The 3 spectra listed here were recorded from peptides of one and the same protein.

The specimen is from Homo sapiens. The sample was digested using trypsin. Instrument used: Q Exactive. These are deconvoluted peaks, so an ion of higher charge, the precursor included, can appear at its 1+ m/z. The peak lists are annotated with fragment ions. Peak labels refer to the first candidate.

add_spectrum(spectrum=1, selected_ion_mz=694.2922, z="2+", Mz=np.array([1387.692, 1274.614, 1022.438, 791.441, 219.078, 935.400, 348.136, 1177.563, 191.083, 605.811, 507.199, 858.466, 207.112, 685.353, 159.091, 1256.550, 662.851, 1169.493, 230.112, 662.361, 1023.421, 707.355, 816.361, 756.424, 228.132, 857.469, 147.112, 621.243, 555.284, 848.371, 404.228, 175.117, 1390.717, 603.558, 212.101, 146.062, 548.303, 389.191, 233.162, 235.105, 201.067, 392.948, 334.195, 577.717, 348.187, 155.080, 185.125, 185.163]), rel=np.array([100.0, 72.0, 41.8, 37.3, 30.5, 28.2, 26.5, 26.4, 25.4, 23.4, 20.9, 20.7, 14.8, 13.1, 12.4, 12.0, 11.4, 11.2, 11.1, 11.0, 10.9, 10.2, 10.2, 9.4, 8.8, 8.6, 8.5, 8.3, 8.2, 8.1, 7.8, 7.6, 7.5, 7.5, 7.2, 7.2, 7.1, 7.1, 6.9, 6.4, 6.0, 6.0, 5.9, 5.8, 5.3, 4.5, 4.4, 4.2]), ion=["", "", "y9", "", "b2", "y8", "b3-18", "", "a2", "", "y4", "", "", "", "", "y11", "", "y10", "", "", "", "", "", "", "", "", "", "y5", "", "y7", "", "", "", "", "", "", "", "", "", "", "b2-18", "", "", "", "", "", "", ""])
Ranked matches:
  MSFSSNLNHYGM, 0.99

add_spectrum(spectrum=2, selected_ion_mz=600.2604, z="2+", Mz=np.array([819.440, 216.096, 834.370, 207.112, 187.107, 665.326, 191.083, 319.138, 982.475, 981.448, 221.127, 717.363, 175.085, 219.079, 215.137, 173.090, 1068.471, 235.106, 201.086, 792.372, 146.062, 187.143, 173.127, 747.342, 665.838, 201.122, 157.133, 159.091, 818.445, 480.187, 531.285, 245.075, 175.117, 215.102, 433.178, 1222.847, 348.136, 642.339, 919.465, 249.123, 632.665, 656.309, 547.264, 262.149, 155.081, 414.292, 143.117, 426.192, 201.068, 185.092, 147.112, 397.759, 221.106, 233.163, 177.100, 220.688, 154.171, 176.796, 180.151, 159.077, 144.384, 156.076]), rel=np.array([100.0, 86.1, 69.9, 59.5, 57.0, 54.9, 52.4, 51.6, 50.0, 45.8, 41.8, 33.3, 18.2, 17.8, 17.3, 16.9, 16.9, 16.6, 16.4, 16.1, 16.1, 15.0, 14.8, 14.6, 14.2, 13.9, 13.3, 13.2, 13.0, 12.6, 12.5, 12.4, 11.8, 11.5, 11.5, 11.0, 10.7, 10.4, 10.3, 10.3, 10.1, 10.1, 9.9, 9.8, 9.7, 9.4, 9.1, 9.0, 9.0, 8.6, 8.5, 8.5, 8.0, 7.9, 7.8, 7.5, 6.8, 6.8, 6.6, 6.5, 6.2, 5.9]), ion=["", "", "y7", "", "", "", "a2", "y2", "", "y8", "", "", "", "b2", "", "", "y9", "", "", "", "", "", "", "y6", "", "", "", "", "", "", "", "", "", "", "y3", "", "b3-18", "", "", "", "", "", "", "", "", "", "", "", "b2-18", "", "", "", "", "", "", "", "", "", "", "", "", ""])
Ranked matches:
  MSFSSNLNHY, 0.99

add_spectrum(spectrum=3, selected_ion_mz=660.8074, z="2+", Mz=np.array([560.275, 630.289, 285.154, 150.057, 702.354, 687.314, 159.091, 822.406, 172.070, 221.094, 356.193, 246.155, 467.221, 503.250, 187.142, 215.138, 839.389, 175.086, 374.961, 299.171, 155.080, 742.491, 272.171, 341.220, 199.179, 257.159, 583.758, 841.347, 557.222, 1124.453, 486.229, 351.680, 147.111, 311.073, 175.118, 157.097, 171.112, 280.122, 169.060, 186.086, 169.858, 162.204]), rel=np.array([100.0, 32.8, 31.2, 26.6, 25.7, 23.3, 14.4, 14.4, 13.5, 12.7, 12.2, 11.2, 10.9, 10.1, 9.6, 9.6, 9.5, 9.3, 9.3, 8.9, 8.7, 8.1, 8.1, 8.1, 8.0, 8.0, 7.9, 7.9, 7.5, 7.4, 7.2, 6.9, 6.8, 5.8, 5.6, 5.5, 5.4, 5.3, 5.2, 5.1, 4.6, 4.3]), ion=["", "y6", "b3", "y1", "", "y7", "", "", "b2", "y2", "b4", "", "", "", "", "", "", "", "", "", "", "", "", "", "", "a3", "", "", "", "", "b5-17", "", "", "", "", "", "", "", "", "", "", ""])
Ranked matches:
  NGIAFMGPPSQAM, 0.99

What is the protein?
Acetyl-CoA carboxylase 1 (ACACA, Q13085).